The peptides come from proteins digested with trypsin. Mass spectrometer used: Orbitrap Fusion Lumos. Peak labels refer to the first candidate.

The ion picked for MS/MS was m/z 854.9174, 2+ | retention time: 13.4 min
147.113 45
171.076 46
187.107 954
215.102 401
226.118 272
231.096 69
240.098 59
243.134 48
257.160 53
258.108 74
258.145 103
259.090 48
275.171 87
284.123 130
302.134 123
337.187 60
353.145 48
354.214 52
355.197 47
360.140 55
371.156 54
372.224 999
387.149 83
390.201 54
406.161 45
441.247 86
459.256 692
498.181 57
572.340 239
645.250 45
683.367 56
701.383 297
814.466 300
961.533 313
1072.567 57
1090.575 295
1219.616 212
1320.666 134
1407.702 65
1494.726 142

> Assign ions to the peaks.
[(372.224, "y3"), (187.107, "a2"), (459.256, "y4"), (215.102, "b2"), (961.533, "y8"), (814.466, "y7"), (701.383, "y6"), (1090.575, "y9"), (226.118, "int. PQ"), (572.340, "y5"), (1219.616, "y10"), (1494.726, "y13"), (1320.666, "y11"), (284.123, "b3-H2O"), (302.134, "b3"), (258.145, "y2-NH3"), (275.171, "y2"), (441.247, "y4-H2O"), (231.096, "int. TE"), (1407.702, "y12"), (1072.567, "y9-H2O"), (683.367, "y6-H2O"), (360.140, "int. TEE"), (390.201, "int. EFL"), (371.156, "b4-H2O"), (257.160, "y2-H2O"), (354.214, "y3-H2O"), (243.134, "int. LE"), (259.090, "int. EE"), (355.197, "y3-NH3"), (406.161, "int. EEF"), (147.113, "y1")]

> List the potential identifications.
DVSSTEEFLELSPQK
Assignment confidence: 99%